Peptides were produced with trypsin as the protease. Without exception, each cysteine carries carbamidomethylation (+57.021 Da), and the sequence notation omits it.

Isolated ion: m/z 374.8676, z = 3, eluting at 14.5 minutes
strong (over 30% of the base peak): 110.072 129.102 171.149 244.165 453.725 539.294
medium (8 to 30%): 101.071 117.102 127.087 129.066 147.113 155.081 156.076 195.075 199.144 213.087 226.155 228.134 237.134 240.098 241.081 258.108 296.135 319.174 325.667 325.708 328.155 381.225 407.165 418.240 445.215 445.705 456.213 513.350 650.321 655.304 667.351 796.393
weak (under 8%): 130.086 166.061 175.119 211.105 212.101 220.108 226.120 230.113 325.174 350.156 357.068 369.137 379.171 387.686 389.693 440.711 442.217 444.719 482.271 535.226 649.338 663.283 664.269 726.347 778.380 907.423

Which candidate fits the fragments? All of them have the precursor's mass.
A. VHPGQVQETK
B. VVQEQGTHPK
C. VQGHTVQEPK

Candidate B: VVQEQGTHPK. Count of matched b and y ions: 2 for A, 8 for B and 3 for C.

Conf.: high
Marked peaks:
| m/z | ion |
|---|---|
| 171.149 | a2+ |
| 244.165 | y2+ |
| 129.102 | y1-H2O+ |
| 110.072 | Imm-H |
| 539.294 | y5+ |
| 453.725 | y8-H2O++ |
| 101.071 | Imm-Q |
| 796.393 | y7+ |
| 199.144 | b2+ |
| 650.321 | y6-NH3+ |
| 147.113 | y1+ |
| 228.134 | internal VQ |
| 226.155 | y2-H2O+ |
| 325.667 | y6-NH3++ |
| 258.108 | internal QE |
| 667.351 | y6+ |
| 296.135 | internal GTH |
| 240.098 | internal QE-H2O |
| 381.225 | y3+ |
| 230.113 | internal QE-CO |
| 325.174 | y6-H2O++ |
| 389.693 | y7-H2O++ |
| 130.086 | y1-NH3+ |
| 907.423 | y8-NH3+ |
| 778.380 | y7-H2O+ |
| 482.271 | y4+ |
| 649.338 | y6-H2O+ |